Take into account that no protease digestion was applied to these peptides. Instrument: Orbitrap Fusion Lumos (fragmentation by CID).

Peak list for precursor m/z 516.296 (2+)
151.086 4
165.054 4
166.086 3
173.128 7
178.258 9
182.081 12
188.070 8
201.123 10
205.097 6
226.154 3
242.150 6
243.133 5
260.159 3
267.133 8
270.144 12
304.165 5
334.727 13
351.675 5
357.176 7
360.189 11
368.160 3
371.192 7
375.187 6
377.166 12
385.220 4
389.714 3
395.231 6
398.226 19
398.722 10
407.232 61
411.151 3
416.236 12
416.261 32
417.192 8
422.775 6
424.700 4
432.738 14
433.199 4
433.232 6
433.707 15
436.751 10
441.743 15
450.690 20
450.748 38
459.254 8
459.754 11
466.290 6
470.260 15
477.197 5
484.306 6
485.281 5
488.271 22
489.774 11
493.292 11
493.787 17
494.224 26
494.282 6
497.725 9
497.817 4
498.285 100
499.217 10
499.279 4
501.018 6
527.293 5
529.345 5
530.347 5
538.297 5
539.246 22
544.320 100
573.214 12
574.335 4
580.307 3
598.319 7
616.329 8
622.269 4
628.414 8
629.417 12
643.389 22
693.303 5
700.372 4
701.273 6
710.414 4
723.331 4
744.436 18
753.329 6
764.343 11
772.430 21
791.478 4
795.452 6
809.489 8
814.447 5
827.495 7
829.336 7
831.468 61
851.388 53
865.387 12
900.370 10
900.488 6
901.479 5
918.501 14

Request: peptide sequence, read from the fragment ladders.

Precursor record: m/z 516.296 | charge 2+ | neutral mass 1030.577 Da.

Series: y; read from: C-terminus; start: water plus a proton (19.018):
y2 260.159: +241.141 = a gap consistent with L/I + Q
y3 416.261: +156.102 = R
y4 544.320: +128.059 = Q
y5 643.389: +99.069 = V
y6 744.436: +101.047 = T
y7 831.468: +87.032 = S
y8 918.501: +87.033 = S
Beyond the last y ion, up to the whole peptide (MH+): 113.08 = L/I

b-ion ladder, read starting at the N-terminus, from a single proton (1.007):
b2 201.123: +200.116 = a gap consistent with L/I + S, or T + V
b? 488.271: +287.148 = a gap consistent with M + R
b? 616.329: +128.058 = Q
b? 772.430: +156.101 = R
b? 900.488: +128.058 = Q
From the last b ion up to MH+ less water: 113.09 = L/I

matched_peptide = ISSTVQRQL; calculated_mass = 1030.577 Da. The steps do not tell L from I, so the letters chosen there are not shown by the ladders.

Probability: 99%
Annotation: y4 = 544.320 | y7-H2O^2 = 407.232 | y7 = 831.468 | b8^2 = 450.748 | y3 = 416.261 | b5 = 488.271 | y5 = 643.389 | b7 = 772.430 | y6 = 744.436 | b5-H2O = 470.260 | b8-H2O^2 = 441.743 | y8 = 918.501 | b3-H2O = 270.144 | y7^2 = 416.236 | y8^2 = 459.754 | b2 = 201.123 | b6 = 616.329 | b4-H2O = 371.192 | b6-H2O = 598.319 | a2 = 173.128 | internal SSTV = 375.187 | y2-H2O = 242.150 | b8 = 900.488 | y7-NH3 = 814.447 | y4-NH3 = 527.293 | internal TVQR = 485.281 | y8-NH3 = 901.479 | y2-NH3 = 243.133 | y2 = 260.159